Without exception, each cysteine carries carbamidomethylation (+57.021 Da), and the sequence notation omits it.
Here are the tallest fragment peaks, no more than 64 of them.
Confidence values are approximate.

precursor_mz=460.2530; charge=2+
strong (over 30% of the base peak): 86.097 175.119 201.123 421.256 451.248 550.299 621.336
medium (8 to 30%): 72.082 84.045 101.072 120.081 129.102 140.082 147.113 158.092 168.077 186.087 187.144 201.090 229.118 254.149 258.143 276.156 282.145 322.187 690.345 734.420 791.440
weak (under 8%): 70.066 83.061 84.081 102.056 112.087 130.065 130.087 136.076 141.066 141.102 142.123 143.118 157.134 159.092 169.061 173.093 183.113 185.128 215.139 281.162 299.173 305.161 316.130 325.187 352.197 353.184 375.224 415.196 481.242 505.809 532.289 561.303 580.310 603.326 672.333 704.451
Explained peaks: y1 175.119; y2 322.187; y3 421.256; y4 550.299; y5 621.336; y6 734.420; y7 791.440; b2 186.087; b3 299.173; y2-NH3 305.161; y4-H2O 532.289; y5-H2O 603.326; b2-H2O 168.077; b2-NH3 169.061; b3-H2O 281.162; b3-NH3 282.145; b4-H2O 352.197; b4-NH3 353.184; b5-H2O 481.242; b6-H2O 580.310; a1 101.072; a2 158.092; prec-H2O++ 451.248; LA-CO internal 157.134; LA internal 185.128; EV-CO internal 201.123; EV internal 229.118; Imm-V 72.082; Imm-E-H2O 84.045; Imm-L/I 86.097; Imm-E 102.056; Imm-R-NH3 112.087; Imm-F 120.081
Peptide call: QGLAEVFR (confidence 99%)
Modifications: none
Monoisotopic mass: 918.4923 Da
Share of listed intensity explained: 77%
Bonds covered: 7 of 7
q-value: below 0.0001
From protein: Nucleotidyltransferase (FRAAL6649, Q0RBB4)
Location: 275-282
Observed mass: 918.491 Da

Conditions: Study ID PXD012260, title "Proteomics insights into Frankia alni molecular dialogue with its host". Derived from Frankia alni ACN14a. The sample: strain: ACN14a. enzyme=trypsin. Measured on Q Exactive.